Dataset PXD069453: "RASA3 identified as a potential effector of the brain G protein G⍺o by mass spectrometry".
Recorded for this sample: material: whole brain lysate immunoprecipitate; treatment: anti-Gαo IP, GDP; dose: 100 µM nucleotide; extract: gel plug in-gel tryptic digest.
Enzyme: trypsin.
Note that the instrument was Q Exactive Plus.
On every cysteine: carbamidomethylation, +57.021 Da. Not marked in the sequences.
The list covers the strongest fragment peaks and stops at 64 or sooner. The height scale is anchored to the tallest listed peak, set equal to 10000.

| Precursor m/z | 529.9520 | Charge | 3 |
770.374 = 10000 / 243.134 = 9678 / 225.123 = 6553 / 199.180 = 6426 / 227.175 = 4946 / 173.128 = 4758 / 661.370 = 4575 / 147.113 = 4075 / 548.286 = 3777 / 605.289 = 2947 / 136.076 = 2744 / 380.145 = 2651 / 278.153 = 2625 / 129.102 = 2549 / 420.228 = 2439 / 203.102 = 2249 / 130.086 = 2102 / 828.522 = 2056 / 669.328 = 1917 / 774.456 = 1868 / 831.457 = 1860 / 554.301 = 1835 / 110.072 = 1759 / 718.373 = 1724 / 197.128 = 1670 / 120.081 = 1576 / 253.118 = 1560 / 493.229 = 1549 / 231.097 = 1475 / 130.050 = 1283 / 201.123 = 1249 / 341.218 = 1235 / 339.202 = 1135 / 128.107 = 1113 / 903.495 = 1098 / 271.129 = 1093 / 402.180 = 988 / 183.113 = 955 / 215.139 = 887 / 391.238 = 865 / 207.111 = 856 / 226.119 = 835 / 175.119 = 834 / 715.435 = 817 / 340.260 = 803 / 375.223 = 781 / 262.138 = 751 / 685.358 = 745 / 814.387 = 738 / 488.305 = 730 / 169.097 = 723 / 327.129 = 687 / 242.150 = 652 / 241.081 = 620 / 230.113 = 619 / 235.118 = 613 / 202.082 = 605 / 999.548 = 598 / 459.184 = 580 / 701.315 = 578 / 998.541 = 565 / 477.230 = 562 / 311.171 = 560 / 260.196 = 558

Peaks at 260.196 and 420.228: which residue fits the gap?
The distance between the peaks is 160.032, which fits the residue mass of cysteine (C) with carbamidomethylation, 160.031.

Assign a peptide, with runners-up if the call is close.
{"LINSQEELIQCLK": 0.99}

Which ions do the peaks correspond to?
129.102 is y1-H2O; 130.086 is y1-NH3; 147.113 is y1; 199.180 is a2; 227.175 is b2; 260.196 is y2; 341.218 is b3; 402.180 is internal IQC; 420.228 is y3; 459.184 is internal NSQE; 548.286 is y4; 661.370 is y5; 774.456 is y6; 814.387 is b7; 903.495 is y7

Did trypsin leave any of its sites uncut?
No site was missed.

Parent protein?
Kinesin-like protein KIF21B (Kif21b, Q9QXL1), residues 193 to 205.

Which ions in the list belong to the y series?
y1, y2, y3, y4, y5, y6 and y7.

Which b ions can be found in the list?
b2, b3 and b7.